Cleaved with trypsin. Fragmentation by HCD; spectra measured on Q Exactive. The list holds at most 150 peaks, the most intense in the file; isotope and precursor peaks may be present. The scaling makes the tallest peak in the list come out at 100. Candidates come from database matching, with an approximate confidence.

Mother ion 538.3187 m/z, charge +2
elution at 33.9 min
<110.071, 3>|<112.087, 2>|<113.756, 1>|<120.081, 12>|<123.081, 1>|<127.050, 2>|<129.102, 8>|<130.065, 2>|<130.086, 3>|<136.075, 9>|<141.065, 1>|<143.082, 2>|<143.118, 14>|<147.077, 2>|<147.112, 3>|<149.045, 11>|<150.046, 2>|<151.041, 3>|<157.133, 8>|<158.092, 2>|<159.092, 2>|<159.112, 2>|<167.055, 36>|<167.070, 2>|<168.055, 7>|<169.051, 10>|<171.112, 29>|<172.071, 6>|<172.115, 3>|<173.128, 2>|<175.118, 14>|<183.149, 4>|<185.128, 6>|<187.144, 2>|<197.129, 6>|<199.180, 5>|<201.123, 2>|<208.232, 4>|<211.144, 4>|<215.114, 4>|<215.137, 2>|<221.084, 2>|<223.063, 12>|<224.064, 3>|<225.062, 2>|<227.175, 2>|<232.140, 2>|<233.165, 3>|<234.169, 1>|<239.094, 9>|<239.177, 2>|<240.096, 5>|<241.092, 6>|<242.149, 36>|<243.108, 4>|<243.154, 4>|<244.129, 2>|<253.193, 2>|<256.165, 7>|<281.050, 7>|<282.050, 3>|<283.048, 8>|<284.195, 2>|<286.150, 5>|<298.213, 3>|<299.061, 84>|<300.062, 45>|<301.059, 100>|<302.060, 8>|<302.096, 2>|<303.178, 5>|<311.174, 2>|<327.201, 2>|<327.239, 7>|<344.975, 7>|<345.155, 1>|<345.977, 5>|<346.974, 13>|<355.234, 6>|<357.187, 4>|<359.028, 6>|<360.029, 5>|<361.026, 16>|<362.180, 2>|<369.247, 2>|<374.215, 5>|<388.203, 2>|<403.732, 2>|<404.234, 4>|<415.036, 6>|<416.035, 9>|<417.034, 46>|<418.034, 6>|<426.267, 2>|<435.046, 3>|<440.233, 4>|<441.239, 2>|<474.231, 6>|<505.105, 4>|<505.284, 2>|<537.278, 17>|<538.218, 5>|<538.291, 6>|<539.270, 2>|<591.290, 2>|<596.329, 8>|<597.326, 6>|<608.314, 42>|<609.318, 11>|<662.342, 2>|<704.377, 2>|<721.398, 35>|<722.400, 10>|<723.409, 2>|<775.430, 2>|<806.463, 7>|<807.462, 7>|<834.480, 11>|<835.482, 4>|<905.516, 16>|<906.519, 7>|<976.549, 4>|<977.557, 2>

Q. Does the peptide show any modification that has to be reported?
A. No modifications to list.

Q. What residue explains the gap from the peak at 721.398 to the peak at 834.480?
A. The two peaks differ by 113.082; this matches leucine or isoleucine (L/I), residue mass 113.084.

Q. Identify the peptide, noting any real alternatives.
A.
1. VAALIAYAQR (confident)

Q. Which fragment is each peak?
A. y1 = 175.118, y2 = 303.178, y3 = 374.215, y5 = 608.314, y6 = 721.398, y7 = 834.480, y8 = 905.516, y9 = 976.549, b2 = 171.112, b3 = 242.149, b4 = 355.234, y1-NH3 = 158.092, y2-NH3 = 286.150, y3-NH3 = 357.187, y5-NH3 = 591.290, y6-NH3 = 704.377, a2 = 143.118, a4 = 327.239, internal AAL = 256.165, internal ALI = 298.213, internal AALI = 369.247, imm R-NH3 = 112.087, imm Y = 136.075, b2 iso1 = 172.115, b3 iso1 = 243.154, y5 iso1 = 609.318, y6 iso1 = 722.400, y6 iso2 = 723.409, y7 iso1 = 835.482, y8 iso1 = 906.519, y9 iso1 = 977.557